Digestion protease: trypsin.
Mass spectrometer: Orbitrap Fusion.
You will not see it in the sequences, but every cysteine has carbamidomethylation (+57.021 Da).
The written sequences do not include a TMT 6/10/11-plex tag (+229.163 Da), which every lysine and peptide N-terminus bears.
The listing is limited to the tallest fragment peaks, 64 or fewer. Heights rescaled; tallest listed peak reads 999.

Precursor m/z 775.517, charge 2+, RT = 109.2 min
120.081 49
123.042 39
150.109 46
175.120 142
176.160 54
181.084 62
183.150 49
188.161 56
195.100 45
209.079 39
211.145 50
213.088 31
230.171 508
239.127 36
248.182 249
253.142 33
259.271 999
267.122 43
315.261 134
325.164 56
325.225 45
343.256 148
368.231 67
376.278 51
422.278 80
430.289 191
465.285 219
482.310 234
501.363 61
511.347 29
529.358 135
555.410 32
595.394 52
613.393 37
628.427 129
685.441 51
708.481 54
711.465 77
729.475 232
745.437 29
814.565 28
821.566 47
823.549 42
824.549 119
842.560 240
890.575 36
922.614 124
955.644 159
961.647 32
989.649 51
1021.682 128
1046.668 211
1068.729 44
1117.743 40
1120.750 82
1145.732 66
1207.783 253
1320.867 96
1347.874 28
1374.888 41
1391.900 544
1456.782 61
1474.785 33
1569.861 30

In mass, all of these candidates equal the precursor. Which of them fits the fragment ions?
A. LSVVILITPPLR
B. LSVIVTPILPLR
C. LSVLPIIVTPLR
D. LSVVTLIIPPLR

D, namely LSVVTLIIPPLR. Compare the matched b and y ions: 12 for A, 10 for B, 8 for C and 18 for D.

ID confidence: 99%
Marked peaks: y1 +R (175.120), y4 +PPL (482.310), y5 +I (595.394), y6 +I (708.481), y7 +L (821.566), y8 +T (922.614), y9 +V (1021.682), y9^2 (511.347), y10 +V (1120.750), y11 +S (1207.783), b1 +L (343.256), b2 +S (430.289), b3 +V (529.358), b4 +V (628.427), b5 +T (729.475), b6 +L (842.560), b7 +I (955.644), b8 +I (1068.729), y3-17 (368.231), y4-17 (465.285), b5-18 (711.465), b6-18 (824.549), a1 (315.261), a3 (501.363), a6 (814.565), int. IP-28 (183.150), int. IP (211.145), intact tag (230.171)